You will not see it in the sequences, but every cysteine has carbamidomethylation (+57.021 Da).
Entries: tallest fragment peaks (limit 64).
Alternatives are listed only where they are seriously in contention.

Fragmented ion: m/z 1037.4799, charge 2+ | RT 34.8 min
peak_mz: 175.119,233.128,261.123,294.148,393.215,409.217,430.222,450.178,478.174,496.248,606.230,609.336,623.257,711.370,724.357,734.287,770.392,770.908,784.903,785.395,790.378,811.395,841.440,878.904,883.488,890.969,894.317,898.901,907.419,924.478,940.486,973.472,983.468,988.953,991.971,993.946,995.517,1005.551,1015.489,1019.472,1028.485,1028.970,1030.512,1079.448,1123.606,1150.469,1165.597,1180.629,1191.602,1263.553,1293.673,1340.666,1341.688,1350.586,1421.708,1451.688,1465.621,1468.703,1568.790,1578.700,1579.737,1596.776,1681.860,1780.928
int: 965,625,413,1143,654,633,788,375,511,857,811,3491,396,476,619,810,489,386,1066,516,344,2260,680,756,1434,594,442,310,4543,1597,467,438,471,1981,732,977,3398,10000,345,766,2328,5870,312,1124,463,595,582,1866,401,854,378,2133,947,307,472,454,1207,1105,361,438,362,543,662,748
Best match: PYGCQQCGKALSDLSSFR
Est. probability: 0.99
Monoisotopic mass: 2072.9408 Da | Matched intensity: 62% | Bonds covered: 16 of 17 | Precursor neutral mass: 2072.945 Da | Residues the ladder does not order: S16-F17
What each peak is: y1+ 175.119; y3+ 409.217; y4+ 496.248; y5+ 609.336; y6+ 724.357; y7+ 811.395; y8+ 924.478; y9+ 995.517; y10+ 1123.606; y11+ 1180.629; y12+ 1340.666; y13+ 1468.703; y14+ 1596.776; y15++ 878.904; y16++ 907.419; y17++ 988.953; b2+ 261.123; b4+ 478.174; b5+ 606.230; b6+ 734.287; b7+ 894.317; b9+ 1079.448; b10+ 1150.469; b11+ 1263.553; b12+ 1350.586; b13+ 1465.621; b14+ 1578.700; y13-NH3+ 1451.688; y14-NH3+ 1579.737; y14-NH3++ 790.378; y16-NH3++ 898.901; a2+ 233.128; a4+ 450.178; p-H2O++ 1028.485; p-NH3++ 1028.970

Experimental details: Conditions of this sample: run type: standard. These are HCD spectra. The peptides are synthetic standards.